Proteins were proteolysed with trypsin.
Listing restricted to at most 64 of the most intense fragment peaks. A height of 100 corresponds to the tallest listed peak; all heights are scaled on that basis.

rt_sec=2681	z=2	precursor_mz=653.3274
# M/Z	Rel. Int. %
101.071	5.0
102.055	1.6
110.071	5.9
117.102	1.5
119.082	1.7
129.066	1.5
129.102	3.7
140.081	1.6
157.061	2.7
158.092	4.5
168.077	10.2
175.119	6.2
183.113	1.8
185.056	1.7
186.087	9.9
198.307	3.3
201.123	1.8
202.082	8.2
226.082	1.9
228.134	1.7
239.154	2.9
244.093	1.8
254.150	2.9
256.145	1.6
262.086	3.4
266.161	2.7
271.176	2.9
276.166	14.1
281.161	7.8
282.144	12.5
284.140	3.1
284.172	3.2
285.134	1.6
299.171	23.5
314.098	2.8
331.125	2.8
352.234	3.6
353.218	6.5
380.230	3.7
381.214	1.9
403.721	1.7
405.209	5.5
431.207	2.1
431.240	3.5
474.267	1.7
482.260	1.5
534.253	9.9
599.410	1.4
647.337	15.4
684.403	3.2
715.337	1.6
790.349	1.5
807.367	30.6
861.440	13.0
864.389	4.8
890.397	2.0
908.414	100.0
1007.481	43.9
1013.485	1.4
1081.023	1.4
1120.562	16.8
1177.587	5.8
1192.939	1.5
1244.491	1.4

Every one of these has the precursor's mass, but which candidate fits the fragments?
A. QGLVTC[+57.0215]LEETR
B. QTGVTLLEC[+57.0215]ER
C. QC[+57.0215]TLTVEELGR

Answer A: QGLVTC[+57.0215]LEETR. Tally of matched b and y ions: 12 for A, 2 for B and 3 for C.

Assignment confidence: 99%
Assigned peaks:
* 908.41 = y_7
* 1007.48 = y_8
* 807.37 = y_6
* 299.17 = b_3
* 1120.56 = y_9
* 647.34 = y_5
* 276.17 = y_2
* 282.14 = b_3-17
* 168.08 = b_2-18
* 534.25 = y_4
* 186.09 = b_2
* 281.16 = b_3-18
* 175.12 = y_1
* 1177.59 = y_10
* 405.21 = y_3
* 101.07 = a_1
* 158.09 = a_2
* 380.23 = b_4-18
* 262.09 = int(TC[+57.0215])
* 271.18 = a_3
* 890.40 = y_7-18
* 381.21 = b_4-17
* 183.11 = int(VT-18)
* 201.12 = int(VT)
* 102.06 = imm. E
* 482.26 = b_5-17